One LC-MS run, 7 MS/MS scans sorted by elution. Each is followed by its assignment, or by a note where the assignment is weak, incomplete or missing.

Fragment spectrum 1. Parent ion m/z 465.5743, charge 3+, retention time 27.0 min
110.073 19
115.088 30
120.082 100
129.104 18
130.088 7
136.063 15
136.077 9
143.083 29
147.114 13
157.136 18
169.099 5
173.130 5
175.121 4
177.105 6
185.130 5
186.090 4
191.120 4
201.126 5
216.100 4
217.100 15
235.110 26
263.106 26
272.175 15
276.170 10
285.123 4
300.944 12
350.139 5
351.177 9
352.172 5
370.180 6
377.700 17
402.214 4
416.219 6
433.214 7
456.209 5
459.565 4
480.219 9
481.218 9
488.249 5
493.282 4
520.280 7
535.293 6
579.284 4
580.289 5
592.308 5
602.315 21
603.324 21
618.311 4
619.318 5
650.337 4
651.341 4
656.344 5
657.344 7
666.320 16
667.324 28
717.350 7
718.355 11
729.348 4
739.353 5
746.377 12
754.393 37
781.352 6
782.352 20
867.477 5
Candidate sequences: no reliable match
Measured neutral mass: 1393.701 Da

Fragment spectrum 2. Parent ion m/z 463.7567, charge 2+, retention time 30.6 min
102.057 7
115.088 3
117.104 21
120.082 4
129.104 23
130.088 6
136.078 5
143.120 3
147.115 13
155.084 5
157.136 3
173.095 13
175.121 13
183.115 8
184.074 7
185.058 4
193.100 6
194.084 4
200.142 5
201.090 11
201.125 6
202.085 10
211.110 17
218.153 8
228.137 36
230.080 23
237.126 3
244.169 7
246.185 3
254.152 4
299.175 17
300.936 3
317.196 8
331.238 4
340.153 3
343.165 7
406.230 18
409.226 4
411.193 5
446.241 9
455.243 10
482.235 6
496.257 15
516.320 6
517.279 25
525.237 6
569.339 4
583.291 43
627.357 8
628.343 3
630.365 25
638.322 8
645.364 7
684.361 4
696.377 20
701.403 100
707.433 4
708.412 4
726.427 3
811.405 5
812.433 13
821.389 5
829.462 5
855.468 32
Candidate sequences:
1) AEVE[Dehydrated]ANLAK | possible
2) AE[Dehydrated]VEANLAK | unlikely
Measured neutral mass: 925.499 Da
Labelled peaks (best match):
102.057 7 imm E
115.088 3 none
117.104 21 none
120.082 4 none
129.104 23 y1-H2O
130.088 6 y1-NH3
136.078 5 none
143.120 3 none
147.115 13 y1
155.084 5 none
157.136 3 none
173.095 13 a2
175.121 13 none
183.115 8 none
184.074 7 none
185.058 4 none
193.100 6 none
194.084 4 none
200.142 5 y2-H2O
201.090 11 b2
201.125 6 y2-NH3
202.085 10 none
211.110 17 none
218.153 8 y2
228.137 36 none
230.080 23 none
237.126 3 none
244.169 7 none
246.185 3 none
254.152 4 none
299.175 17 none
300.936 3 none
317.196 8 none
331.238 4 y3
340.153 3 none
343.165 7 none
406.230 18 none
409.226 4 none
411.193 5 b4
446.241 9 none
455.243 10 parent-NH3++
482.235 6 b5
496.257 15 none
516.320 6 y5
517.279 25 none
525.237 6 none
569.339 4 none
583.291 43 none
627.357 8 y6
628.343 3 none
630.365 25 none
638.322 8 none
645.364 7 none
684.361 4 none
696.377 20 none
701.403 100 none
707.433 4 none
708.412 4 y7-H2O
726.427 3 y7
811.405 5 none
812.433 13 none
821.389 5 none
829.462 5 none
855.468 32 y8

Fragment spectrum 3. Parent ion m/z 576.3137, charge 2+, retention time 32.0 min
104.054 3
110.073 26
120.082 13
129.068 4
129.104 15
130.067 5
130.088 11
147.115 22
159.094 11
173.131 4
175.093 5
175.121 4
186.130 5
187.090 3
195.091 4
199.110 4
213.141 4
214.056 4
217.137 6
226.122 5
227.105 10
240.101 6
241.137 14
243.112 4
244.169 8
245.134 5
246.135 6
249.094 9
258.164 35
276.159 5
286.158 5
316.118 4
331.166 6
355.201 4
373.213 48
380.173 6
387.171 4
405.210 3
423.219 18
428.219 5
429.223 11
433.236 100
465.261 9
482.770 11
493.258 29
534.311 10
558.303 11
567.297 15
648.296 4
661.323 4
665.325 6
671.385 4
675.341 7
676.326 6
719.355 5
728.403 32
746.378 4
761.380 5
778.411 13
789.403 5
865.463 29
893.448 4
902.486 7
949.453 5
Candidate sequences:
1) WVHGANIPEK picked at isotope +1 | confident
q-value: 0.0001
Measured neutral mass: 1150.613 Da (M+1 peak)
Order taken from the database: A5-N6
Labelled peaks:
104.054 3 none
110.073 26 imm H
120.082 13 none
129.068 4 int. GA
129.104 15 y1-H2O
130.067 5 none
130.088 11 y1-NH3
147.115 22 y1
159.094 11 imm W
173.131 4 none
175.093 5 none
175.121 4 none
186.130 5 none
187.090 3 none
195.091 4 int. HG
199.110 4 int. PE-CO
213.141 4 none
214.056 4 none
217.137 6 none
226.122 5 none
227.105 10 int. PE
240.101 6 none
241.137 14 none
243.112 4 int. GAN
244.169 8 none
245.134 5 none
246.135 6 none
249.094 9 none
258.164 35 a2
276.159 5 y2
286.158 5 b2
316.118 4 none
331.166 6 none
355.201 4 y3-H2O
373.213 48 y3
380.173 6 int. HGAN
387.171 4 none
405.210 3 b3-H2O
423.219 18 b3
428.219 5 none
429.223 11 none
433.236 100 y8++
465.261 9 none
482.770 11 y9++
493.258 29 none
534.311 10 none
558.303 11 none
567.297 15 parent-NH3++
648.296 4 b6-NH3
661.323 4 none
665.325 6 b6
671.385 4 y6
675.341 7 none
676.326 6 none
719.355 5 none
728.403 32 y7
746.378 4 none
761.380 5 b7-NH3
778.411 13 b7
789.403 5 none
865.463 29 y8
893.448 4 none
902.486 7 none
949.453 5 none

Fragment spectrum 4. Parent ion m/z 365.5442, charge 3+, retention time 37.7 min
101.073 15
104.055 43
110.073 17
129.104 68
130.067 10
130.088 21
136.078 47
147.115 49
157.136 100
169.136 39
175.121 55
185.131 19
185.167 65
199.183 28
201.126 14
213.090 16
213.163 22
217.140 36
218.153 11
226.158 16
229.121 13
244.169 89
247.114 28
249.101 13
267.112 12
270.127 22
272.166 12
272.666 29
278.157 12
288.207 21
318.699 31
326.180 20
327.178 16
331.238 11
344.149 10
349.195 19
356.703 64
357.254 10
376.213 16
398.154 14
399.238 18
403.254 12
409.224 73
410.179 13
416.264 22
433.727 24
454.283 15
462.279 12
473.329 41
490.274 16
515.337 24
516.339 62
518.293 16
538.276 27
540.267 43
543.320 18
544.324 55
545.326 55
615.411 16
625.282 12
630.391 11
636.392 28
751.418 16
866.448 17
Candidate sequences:
1) MEHVQIIPK | probable
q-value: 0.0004
Measured neutral mass: 1093.611 Da
Order taken from the database: M1-H3, V4-Q5
Labelled peaks:
101.073 15 imm Q
104.055 43 imm M
110.073 17 imm H
129.104 68 y1-H2O
130.067 10 none
130.088 21 y1-NH3
136.078 47 none
147.115 49 y1
157.136 100 none
169.136 39 none
175.121 55 none
185.131 19 none
185.167 65 none
199.183 28 none
201.126 14 none
213.090 16 none
213.163 22 none
217.140 36 none
218.153 11 none
226.158 16 y2-H2O
229.121 13 none
244.169 89 y2
247.114 28 none
249.101 13 none
267.112 12 none
270.127 22 none
272.166 12 none
272.666 29 none
278.157 12 none
288.207 21 none
318.699 31 none
326.180 20 none
327.178 16 none
331.238 11 none
344.149 10 none
349.195 19 none
356.703 64 none
357.254 10 y3
376.213 16 none
398.154 14 b3
399.238 18 none
403.254 12 none
409.224 73 none
410.179 13 none
416.264 22 none
433.727 24 none
454.283 15 none
462.279 12 none
473.329 41 none
490.274 16 none
515.337 24 none
516.339 62 none
518.293 16 none
538.276 27 none
540.267 43 none
543.320 18 none
544.324 55 none
545.326 55 none
615.411 16 none
625.282 12 b5
630.391 11 none
636.392 28 none
751.418 16 none
866.448 17 none

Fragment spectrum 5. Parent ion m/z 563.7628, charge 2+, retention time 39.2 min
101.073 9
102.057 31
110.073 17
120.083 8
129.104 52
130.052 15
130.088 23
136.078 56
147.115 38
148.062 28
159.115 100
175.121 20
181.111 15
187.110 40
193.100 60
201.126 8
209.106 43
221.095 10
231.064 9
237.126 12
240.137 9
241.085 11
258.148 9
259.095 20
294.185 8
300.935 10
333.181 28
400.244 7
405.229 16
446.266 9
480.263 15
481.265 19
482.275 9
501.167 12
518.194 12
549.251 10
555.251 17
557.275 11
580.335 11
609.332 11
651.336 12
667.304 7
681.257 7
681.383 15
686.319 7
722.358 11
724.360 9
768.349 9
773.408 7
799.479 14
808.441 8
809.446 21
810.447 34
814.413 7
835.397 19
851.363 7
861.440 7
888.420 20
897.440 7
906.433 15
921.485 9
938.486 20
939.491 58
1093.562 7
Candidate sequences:
1) GYAE[Dehydrated]DYLGEK | probable
2) GYAED[Dehydrated]YLGEK | unlikely
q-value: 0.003
Measured neutral mass: 1125.511 Da
Order taken from the database: G1-Y2
Labelled peaks (best match):
101.073 9 none
102.057 31 imm E
110.073 17 none
120.083 8 none
129.104 52 y1-H2O
130.052 15 none
130.088 23 y1-NH3
136.078 56 imm Y
147.115 38 y1
148.062 28 none
159.115 100 none
175.121 20 none
181.111 15 none
187.110 40 none
193.100 60 a2
201.126 8 none
209.106 43 none
221.095 10 b2
231.064 9 none
237.126 12 none
240.137 9 none
241.085 11 none
258.148 9 y2-H2O
259.095 20 none
294.185 8 none
300.935 10 none
333.181 28 y3
400.244 7 none
405.229 16 none
446.266 9 y4
480.263 15 none
481.265 19 none
482.275 9 none
501.167 12 none
518.194 12 b5
549.251 10 none
555.251 17 parent-NH3++
557.275 11 none
580.335 11 none
609.332 11 y5
651.336 12 none
667.304 7 none
681.257 7 b6
681.383 15 none
686.319 7 none
722.358 11 none
724.360 9 y6
768.349 9 none
773.408 7 none
799.479 14 none
808.441 8 none
809.446 21 none
810.447 34 none
814.413 7 none
835.397 19 y7
851.363 7 b8
861.440 7 none
888.420 20 y8-H2O
897.440 7 none
906.433 15 y8
921.485 9 none
938.486 20 none
939.491 58 none
1093.562 7 none

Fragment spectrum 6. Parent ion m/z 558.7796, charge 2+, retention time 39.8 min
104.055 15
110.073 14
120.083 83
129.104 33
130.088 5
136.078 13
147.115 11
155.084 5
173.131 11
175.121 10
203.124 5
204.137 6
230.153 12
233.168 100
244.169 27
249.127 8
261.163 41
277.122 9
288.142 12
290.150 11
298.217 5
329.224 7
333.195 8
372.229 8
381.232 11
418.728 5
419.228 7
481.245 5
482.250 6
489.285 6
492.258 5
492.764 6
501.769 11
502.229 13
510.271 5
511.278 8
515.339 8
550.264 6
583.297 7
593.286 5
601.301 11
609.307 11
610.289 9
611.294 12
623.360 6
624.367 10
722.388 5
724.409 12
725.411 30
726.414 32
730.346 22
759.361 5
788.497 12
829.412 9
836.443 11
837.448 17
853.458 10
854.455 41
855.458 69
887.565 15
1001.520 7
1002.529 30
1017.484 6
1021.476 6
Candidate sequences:
1) VGMVEVPDDR | probable
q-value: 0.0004
Measured neutral mass: 1115.545 Da
Order taken from the database: G2-M3, P7-D8
Labelled peaks:
104.055 15 imm M
110.073 14 none
120.083 83 none
129.104 33 a2
130.088 5 none
136.078 13 none
147.115 11 none
155.084 5 none
173.131 11 none
175.121 10 y1
203.124 5 none
204.137 6 none
230.153 12 none
233.168 100 none
244.169 27 none
249.127 8 none
261.163 41 none
277.122 9 none
288.142 12 b3
290.150 11 y2
298.217 5 none
329.224 7 none
333.195 8 none
372.229 8 none
381.232 11 none
418.728 5 none
419.228 7 none
481.245 5 none
482.250 6 none
489.285 6 none
492.258 5 none
492.764 6 none
501.769 11 none
502.229 13 y4
510.271 5 none
511.278 8 none
515.339 8 none
550.264 6 parent-NH3++
583.297 7 y5-H2O
593.286 5 none
601.301 11 y5
609.307 11 none
610.289 9 none
611.294 12 none
623.360 6 none
624.367 10 none
722.388 5 none
724.409 12 none
725.411 30 none
726.414 32 none
730.346 22 y6
759.361 5 none
788.497 12 none
829.412 9 y7
836.443 11 none
837.448 17 none
853.458 10 none
854.455 41 none
855.458 69 none
887.565 15 none
1001.520 7 none
1002.529 30 none
1017.484 6 y9
1021.476 6 none

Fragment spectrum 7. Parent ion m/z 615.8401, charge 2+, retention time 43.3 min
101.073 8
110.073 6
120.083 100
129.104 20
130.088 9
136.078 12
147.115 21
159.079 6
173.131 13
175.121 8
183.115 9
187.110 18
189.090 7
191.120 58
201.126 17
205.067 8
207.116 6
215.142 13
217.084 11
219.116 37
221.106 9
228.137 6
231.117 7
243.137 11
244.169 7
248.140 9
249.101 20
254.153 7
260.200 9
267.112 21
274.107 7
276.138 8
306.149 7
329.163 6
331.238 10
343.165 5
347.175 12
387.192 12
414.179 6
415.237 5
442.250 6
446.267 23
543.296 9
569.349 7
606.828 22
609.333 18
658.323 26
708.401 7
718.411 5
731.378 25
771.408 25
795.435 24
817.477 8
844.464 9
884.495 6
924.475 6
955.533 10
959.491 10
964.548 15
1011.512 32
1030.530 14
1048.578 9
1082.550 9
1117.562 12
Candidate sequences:
1) QFAIIN[Deamidated]GQNPK | confident
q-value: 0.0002
Measured neutral mass: 1229.666 Da
Order taken from the database: Q1-F2, G7-N9
Labelled peaks:
101.073 8 a1
110.073 6 none
120.083 100 imm F
129.104 20 y1-H2O
130.088 9 y1-NH3
136.078 12 none
147.115 21 y1
159.079 6 none
173.131 13 none
175.121 8 none
183.115 9 none
187.110 18 none
189.090 7 none
191.120 58 none
201.126 17 none
205.067 8 none
207.116 6 none
215.142 13 none
217.084 11 none
219.116 37 none
221.106 9 none
228.137 6 none
231.117 7 none
243.137 11 none
244.169 7 y2
248.140 9 a2
249.101 20 none
254.153 7 none
260.200 9 none
267.112 21 none
274.107 7 none
276.138 8 b2
306.149 7 none
329.163 6 b3-H2O
331.238 10 none
343.165 5 none
347.175 12 b3
387.192 12 none
414.179 6 none
415.237 5 none
442.250 6 b4-H2O
446.267 23 none
543.296 9 y5
569.349 7 none
606.828 22 parent-H2O++
609.333 18 none
658.323 26 y6
708.401 7 none
718.411 5 none
731.378 25 none
771.408 25 y7
795.435 24 none
817.477 8 none
844.464 9 none
884.495 6 y8
924.475 6 none
955.533 10 y9
959.491 10 none
964.548 15 none
1011.512 32 none
1030.530 14 none
1048.578 9 none
1082.550 9 none
1117.562 12 none

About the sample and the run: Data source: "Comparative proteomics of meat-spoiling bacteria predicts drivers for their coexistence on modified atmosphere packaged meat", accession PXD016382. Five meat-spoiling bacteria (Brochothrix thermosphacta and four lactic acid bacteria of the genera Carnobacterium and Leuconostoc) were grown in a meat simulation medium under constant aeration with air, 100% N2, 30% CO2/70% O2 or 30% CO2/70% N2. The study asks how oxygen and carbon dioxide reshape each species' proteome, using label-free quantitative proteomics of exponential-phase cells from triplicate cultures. Protein digestion was performed with trypsin. The instrument in this experiment was Q Exactive HF-X; ions were fragmented by HCD.